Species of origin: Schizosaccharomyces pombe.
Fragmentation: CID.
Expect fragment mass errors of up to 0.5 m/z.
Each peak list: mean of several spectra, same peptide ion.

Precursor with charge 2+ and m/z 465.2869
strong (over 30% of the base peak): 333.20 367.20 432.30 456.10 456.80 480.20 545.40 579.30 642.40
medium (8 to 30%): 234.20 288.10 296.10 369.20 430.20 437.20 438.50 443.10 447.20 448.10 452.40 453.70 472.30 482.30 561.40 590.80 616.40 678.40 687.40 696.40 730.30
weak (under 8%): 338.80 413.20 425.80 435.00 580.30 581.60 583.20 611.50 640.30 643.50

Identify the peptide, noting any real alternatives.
{"ELAALVVSK": "99%"}

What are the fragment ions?
m/z 234.20: y2
m/z 296.10: b3-H2O
m/z 333.20: y3
m/z 367.20: b4-H2O
m/z 432.30: y4
m/z 456.10: prec-H2O++
m/z 545.40: y5
m/z 579.30: b6-H2O
m/z 580.30: b6-H2O iso1
m/z 616.40: y6
m/z 678.40: b7-H2O
m/z 687.40: y7
m/z 696.40: b7

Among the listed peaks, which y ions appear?
y2, y3, y4, y5, y6 and y7.